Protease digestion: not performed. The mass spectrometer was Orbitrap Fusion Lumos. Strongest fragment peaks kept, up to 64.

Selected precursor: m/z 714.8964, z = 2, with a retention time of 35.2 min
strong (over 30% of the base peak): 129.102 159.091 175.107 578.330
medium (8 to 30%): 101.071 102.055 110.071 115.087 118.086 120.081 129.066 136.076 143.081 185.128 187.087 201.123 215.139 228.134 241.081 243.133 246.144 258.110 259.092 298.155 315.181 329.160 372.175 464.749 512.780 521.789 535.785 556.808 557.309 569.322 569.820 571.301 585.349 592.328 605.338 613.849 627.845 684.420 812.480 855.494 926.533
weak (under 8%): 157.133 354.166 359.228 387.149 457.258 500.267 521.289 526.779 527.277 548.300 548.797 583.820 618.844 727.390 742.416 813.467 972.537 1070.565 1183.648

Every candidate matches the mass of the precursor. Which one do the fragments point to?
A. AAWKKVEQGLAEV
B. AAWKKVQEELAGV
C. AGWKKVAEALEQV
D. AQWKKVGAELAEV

(B)

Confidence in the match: 0.99
Ions assigned:
159.091 imm. W
175.107 y2
115.087 a2
143.081 b2
535.785 b9^2
246.144 y3
592.328 b10^2
118.086 y1
329.160 b3
315.181 int(WK)
185.128 int(LA)
259.092 int(EE)
684.420 b6
129.066 int(AG)
102.055 imm. E
627.845 b11^2
241.081 int(EE-H2O)
101.071 imm. Q
258.110 int(QE)
812.480 b7
585.349 b5
215.139 int(EL-CO)
243.133 int(EL)
372.175 int(EEL)
228.134 y3-H2O
1070.565 b9
354.166 int(EEL-H2O)
457.258 b4
583.820 b10-NH3^2
387.149 int(QEE)
527.277 b9-NH3^2
157.133 int(LA-CO)
526.779 b9-H2O^2
359.228 y4
618.844 b11-H2O^2
972.537 y9
1183.648 b10